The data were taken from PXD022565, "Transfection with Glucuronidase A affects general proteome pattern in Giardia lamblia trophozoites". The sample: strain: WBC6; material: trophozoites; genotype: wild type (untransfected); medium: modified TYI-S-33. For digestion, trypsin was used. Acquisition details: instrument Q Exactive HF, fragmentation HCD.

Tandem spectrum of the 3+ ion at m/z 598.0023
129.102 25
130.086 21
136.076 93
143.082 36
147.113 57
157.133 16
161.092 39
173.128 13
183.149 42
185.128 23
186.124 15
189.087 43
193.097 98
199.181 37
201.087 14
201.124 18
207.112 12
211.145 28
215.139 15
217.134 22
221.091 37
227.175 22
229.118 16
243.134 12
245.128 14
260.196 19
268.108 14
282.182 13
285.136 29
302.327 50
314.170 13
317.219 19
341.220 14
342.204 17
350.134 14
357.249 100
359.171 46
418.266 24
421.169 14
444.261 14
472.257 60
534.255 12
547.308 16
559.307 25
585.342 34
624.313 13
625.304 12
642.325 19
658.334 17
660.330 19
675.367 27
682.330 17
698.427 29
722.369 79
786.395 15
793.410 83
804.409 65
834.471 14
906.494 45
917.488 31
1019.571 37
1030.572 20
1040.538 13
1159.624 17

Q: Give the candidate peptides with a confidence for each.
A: STPFNLILLAYSDPLK (0.99)

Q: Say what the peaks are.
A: 129.102 is y1-H2O, 130.086 is y1-NH3, 136.076 is immonium Y, 147.113 is y1, 161.092 is a2, 189.087 is b2, 260.196 is y2, 341.220 is int. NLI, 357.249 is y3, 359.171 is int. PFN, 472.257 is int. PFNL, 559.307 is y5, 585.342 is int. PFNLI, 642.325 is b6-H2O, 660.330 is b6, 698.427 is int. PFNLIL, 722.369 is y6, 793.410 is y7, 906.494 is y8, 1019.571 is y9
Looks chimeric with: GYEAIVELLEQETGIK [z=3] - 221.091 is b2, 317.219 is y3, 350.134 is b3, 418.266 is y4, 421.169 is b4, 534.255 is b5, 547.308 is y5, 675.367 is y6, 804.409 is y7, 917.488 is y8, 1030.572 is y9, 1159.624 is y10